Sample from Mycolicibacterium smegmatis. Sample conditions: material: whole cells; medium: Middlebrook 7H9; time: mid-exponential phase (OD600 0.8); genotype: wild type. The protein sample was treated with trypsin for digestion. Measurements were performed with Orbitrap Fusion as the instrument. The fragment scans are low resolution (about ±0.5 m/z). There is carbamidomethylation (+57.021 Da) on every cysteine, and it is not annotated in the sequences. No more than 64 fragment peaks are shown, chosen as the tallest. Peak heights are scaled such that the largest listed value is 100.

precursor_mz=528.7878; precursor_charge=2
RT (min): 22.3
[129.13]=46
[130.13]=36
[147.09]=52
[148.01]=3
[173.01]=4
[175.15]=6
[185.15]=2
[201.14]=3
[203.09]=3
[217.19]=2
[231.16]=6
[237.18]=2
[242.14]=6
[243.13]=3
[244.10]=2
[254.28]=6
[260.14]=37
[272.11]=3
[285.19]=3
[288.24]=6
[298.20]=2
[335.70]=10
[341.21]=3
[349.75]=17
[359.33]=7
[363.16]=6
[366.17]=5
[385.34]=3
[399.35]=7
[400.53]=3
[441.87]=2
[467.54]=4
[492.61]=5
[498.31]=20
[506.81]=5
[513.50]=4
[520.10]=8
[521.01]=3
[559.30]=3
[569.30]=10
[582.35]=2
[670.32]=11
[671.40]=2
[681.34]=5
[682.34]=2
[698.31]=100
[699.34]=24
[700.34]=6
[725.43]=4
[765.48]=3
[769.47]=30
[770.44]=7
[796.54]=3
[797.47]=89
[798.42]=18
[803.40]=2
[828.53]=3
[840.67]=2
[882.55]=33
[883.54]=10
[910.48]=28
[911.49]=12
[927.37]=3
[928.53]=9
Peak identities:
  698.31 b6
  797.47 b7
  147.09 y1
  129.13 y1-18
  260.14 y2
  769.47 a7
  910.48 b8
  699.34 b6 M+1
  498.31 b4
  798.42 b7 M+1
  349.75 b6^2
  911.49 b8 M+1
  670.32 a6
  569.30 b5
  520.10 precursor-18^2
  359.33 y3
  254.28 b2
  681.34 b6-17
  366.17 b3-17
  559.30 y5
  803.40 y7
  682.34 b6-17 M+1
  237.18 b2-17
Leading candidate: PREDAEVLK (prob. 99%)
Elemental formula: C45H77N13O16; Calculated mass: 1055.5611 Da; Precursor mass error: -0.1 ppm; Backbone bonds with an ion: 6 of 8; Observed mass: 1055.561 Da